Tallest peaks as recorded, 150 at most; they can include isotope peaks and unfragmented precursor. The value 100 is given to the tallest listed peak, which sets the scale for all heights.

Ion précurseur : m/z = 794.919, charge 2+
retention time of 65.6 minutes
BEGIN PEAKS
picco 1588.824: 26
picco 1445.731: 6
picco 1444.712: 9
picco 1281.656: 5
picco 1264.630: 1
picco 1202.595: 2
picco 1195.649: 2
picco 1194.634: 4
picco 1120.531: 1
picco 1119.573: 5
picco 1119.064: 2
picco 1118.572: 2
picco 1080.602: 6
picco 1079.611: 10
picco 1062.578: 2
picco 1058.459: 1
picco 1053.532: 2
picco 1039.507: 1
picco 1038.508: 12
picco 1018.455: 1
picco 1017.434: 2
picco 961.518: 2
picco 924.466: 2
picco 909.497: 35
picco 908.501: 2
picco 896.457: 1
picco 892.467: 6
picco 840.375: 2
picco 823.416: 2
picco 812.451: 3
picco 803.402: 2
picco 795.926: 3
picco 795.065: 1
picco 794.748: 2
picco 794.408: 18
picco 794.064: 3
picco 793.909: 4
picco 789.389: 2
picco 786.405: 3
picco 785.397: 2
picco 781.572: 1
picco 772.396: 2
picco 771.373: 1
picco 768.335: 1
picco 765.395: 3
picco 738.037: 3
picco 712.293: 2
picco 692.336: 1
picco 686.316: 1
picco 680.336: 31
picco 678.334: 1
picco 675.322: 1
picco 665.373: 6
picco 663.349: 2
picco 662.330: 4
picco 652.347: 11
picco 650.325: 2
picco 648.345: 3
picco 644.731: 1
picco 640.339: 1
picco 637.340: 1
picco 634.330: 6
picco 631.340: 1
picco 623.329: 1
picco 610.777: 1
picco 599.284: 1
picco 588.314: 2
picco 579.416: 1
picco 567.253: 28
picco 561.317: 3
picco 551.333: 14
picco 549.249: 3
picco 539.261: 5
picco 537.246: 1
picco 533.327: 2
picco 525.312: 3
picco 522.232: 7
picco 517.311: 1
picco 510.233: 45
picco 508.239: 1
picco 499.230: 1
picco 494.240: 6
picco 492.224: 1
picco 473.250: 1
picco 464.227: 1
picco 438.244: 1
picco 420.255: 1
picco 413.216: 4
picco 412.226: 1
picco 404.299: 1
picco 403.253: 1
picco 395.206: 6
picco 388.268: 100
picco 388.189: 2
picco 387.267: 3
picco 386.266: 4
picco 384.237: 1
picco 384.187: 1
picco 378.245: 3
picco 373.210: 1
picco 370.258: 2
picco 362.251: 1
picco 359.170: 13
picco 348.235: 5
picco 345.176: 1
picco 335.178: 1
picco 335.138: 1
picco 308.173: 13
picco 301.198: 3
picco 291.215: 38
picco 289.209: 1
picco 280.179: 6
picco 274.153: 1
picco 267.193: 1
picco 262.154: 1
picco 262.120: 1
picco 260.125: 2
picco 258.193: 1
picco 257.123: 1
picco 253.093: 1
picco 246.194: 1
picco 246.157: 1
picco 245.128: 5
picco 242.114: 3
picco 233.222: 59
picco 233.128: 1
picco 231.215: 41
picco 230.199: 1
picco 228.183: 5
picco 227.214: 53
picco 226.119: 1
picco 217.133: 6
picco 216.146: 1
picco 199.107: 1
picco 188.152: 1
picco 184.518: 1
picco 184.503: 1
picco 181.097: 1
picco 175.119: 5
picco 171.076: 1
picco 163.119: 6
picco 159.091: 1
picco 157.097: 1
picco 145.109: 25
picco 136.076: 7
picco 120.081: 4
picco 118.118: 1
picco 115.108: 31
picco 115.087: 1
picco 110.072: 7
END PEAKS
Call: [iTRAQ4plex]-YSN[Deamidated]GLPFNYPK[iTRAQ4plex] [99%]
Modified residues: an iTRAQ 4-plex tag on the N-terminus, deamidation on N3 and an iTRAQ 4-plex tag on K11; Elemental formula: C70[13C]6H109N15[15N]2O20; Matched intensity: 58%; Bond coverage: 10 of 10; Measured neutral mass: 1587.823 Da; Residues the ladder does not order: none
Labelled peaks:
  115.108 tag reporter
  120.081 imm(F)
  136.076 imm(Y)
  145.109 tag ion
  217.133 PF-CO internal
  245.128 PF internal
  262.120 FN internal
  280.179 a1
  291.215 y1
  308.173 b1
  359.170 PFN internal
  370.258 y2-H2O
  388.268 y2
  395.206 b2
  492.224 b3-H2O
  510.233 b3
  522.232 PFNY internal
  539.261 a4
  549.249 b4-H2O
  551.333 y3
  567.253 b4
  648.345 y4-NH3
  652.347 a5
  662.330 b5-H2O
  665.373 y4
  680.336 b5
  786.405 prec-NH3++
  812.451 y5
  892.467 y6-NH3
  909.497 y6
  924.466 b7
  1038.508 b8
  1039.507 b8 iso1
  1062.578 y8-NH3
  1079.611 y8
  1194.634 y9
  1264.630 y10-NH3
  1281.656 y10
  1588.824 prec

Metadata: The sample analysed here came from Neisseria gonorrhoeae. Experimental condition: material: cells; medium: GC agar; time: 20 h growth; extract: whole-cell lysate, tryptic peptides; itraq channels: reference strain ATCC 49226 (114) and three cephalosporin-resistant clinical isolates (115, 116, 117). Digest: trypsin. Measurements were performed with Q Exactive as the instrument.